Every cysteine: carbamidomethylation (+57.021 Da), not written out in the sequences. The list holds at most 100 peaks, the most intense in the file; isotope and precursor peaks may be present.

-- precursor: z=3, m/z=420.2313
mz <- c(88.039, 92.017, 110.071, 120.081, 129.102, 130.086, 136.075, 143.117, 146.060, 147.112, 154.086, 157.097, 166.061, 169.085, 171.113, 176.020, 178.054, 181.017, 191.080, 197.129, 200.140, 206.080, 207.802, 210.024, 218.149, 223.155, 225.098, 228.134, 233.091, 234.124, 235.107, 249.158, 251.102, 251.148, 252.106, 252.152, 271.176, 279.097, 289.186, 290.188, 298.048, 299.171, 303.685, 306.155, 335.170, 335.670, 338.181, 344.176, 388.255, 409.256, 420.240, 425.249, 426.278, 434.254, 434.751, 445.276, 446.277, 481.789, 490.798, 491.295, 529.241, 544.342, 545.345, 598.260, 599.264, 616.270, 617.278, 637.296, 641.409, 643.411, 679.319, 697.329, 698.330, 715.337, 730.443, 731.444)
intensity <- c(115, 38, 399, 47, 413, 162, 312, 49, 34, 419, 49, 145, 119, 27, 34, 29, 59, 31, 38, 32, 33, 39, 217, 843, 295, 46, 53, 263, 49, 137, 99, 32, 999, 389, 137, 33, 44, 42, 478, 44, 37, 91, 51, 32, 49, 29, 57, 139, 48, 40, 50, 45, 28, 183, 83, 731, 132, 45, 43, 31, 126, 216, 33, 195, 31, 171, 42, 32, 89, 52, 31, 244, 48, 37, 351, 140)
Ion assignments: 147.112 y1 +K, 218.149 y2 +A, 289.186 y3 +A, 388.255 y4 +V, 445.276 y5 +G, 544.342 y6 +V, 643.411 y7 +V, 730.443 y8 +S, 434.254 y9^2 +H, 490.798 y10^2 +L, 279.097 b2 +DY, 529.241 b4 +LH, 616.270 b5 +S, 715.337 b6 +V, 129.102 y1-H2O, 130.086 y1-NH3, 200.140 y2-H2O, 271.176 y3-H2O, 425.249 y9-H2O^2, 481.789 y10-H2O^2, 598.260 b5-H2O, 697.329 b6-H2O, 88.039 a1, 251.102 a2, 143.117 internal-VA-CO, 157.097 internal-VG, 171.113 internal-VA, 223.155 internal-LH-CO, 225.098 internal-HS, 228.134 internal-GVA, 251.148 internal-LH, 299.171 internal-GVAA, 338.181 internal-LHS, 110.071 imm. H, 136.075 imm. Y, 252.106 a2+i, 252.152 internal-LH+i, 290.188 y3+i, 446.277 y5+i, 491.295 y10^2+i, 545.345 y6+i, 599.264 b5-H2O+i, 617.278 b5+i, 698.330 b6-H2O+i, 731.444 y8+i
Best candidate: DYLHSVVGVAAK - 0.99
PTMs: none
Precursor mass error: +0.3 ppm
Matched intensity: 75%
Backbone bonds with an ion: 10 of 11
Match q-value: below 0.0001
Protein match: DNA polymerase I (polA, A0A9R0P256)
Species: Amycolatopsis mediterranei
Neutral mass: 1257.672 Da
Residues whose order the peaks leave open: D1-Y2

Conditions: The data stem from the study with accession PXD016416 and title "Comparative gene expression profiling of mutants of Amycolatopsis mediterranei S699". The specimen is from Amycolatopsis mediterranei S699. Sample details: material: cells. The digesting enzyme was trypsin. Instrument | Q Exactive.